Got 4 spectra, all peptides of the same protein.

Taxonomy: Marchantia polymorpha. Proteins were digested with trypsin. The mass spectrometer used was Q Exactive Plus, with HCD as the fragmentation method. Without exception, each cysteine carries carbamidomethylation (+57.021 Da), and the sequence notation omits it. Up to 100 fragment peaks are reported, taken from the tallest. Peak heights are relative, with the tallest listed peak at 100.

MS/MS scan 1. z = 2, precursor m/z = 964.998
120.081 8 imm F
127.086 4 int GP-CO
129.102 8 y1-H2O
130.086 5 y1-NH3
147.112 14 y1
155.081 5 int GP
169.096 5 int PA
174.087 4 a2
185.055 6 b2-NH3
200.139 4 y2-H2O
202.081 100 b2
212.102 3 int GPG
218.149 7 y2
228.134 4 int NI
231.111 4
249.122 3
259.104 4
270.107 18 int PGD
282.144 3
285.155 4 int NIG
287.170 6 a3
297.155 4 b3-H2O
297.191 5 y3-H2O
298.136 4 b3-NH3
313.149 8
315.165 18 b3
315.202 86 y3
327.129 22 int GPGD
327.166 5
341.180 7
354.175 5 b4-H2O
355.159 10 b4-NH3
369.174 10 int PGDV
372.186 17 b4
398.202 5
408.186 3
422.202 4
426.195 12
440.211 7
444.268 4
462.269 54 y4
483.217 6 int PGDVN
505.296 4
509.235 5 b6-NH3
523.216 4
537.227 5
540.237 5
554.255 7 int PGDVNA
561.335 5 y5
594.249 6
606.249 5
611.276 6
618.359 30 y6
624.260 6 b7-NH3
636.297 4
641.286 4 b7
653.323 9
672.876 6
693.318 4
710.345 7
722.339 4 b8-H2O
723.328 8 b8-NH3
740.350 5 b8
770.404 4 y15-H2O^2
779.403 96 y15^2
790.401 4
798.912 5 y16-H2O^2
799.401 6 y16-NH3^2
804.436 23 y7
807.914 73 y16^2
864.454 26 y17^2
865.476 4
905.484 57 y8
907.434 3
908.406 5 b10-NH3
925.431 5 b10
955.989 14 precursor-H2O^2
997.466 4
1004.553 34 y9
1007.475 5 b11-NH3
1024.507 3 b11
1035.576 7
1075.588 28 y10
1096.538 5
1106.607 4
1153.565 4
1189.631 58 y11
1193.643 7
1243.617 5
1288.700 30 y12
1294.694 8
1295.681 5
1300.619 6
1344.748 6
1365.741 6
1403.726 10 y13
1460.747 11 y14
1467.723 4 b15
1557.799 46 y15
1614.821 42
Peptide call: SNIGPGDVNAVTWGVFPAK (0.99)

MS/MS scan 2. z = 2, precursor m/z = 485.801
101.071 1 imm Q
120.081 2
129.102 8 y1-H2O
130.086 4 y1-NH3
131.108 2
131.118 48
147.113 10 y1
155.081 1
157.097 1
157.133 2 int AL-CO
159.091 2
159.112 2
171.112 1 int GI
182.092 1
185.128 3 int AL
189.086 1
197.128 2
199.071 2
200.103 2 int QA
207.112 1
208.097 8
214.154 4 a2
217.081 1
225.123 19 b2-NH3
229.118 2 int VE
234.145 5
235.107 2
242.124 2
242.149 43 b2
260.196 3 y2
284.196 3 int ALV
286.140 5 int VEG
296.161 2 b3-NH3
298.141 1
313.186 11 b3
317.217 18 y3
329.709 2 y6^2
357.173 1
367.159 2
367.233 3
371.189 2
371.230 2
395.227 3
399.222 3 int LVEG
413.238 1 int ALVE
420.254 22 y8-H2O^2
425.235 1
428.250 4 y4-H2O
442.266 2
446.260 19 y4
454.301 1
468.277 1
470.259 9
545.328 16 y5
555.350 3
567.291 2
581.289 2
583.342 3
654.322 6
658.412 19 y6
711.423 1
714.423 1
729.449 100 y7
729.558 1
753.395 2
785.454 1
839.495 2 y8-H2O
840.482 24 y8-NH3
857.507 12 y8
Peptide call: LQALVEGIK (0.99)

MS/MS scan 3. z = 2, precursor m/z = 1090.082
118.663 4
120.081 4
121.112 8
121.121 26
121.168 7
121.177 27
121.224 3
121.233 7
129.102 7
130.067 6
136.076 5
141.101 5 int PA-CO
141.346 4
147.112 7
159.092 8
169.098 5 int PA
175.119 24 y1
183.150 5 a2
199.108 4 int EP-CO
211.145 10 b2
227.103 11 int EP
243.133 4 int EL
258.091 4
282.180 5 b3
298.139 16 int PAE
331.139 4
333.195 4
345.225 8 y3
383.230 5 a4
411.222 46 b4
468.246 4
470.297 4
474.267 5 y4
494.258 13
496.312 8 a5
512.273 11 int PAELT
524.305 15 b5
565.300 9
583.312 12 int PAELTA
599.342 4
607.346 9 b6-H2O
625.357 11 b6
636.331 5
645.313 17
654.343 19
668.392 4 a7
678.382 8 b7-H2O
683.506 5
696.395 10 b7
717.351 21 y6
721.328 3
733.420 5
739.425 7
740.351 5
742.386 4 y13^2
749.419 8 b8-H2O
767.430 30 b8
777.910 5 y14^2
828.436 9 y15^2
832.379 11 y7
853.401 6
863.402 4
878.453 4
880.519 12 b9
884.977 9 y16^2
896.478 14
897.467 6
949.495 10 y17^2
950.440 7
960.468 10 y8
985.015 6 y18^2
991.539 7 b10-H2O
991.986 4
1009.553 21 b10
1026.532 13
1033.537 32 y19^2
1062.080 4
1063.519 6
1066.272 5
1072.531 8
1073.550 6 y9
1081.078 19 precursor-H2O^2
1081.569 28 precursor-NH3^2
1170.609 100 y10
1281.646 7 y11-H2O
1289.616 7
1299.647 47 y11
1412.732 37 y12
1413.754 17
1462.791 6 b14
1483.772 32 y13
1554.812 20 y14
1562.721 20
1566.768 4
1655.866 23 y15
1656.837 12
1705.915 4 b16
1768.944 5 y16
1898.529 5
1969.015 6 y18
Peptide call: IPAELTAALEPIKDNEEAVR (0.99)

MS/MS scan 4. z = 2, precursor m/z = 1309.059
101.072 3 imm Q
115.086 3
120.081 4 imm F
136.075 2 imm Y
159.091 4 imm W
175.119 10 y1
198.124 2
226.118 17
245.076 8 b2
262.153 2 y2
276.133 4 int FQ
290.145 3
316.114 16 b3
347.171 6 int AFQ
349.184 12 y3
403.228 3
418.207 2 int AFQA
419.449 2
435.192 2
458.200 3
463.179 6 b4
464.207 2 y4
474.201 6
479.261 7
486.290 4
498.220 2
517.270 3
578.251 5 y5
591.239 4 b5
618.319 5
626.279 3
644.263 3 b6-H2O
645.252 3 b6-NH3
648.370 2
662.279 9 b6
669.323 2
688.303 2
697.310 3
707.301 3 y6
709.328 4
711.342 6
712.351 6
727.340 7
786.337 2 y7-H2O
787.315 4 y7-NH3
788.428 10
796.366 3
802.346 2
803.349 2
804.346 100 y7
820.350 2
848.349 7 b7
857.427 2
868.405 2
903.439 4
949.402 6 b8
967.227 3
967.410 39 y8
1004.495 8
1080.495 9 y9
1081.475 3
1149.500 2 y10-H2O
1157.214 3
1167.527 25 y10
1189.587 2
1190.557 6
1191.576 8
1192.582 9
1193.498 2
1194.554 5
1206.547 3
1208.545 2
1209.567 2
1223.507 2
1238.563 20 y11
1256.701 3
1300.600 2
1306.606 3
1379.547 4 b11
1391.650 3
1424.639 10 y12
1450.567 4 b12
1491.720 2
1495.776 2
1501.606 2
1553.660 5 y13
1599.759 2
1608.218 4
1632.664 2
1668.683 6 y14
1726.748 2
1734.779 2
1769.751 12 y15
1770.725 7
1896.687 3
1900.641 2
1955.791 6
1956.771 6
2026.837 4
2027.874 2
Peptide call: DEAFQAWTDEWASLYPENDSSR (0.99)

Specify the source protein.
methylenetetrahydrofolate reductase (NADH) (AXG93_544s1010, A0A176VGK9).

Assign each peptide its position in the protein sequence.
IPAELTAALEPIKDNEEAVR (241-260), LQALVEGIK (479-487), SNIGPGDVNAVTWGVFPAK (504-522), DEAFQAWTDEWASLYPENDSSR (540-561).

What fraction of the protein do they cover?
They cover 70 of 592 residues (12%).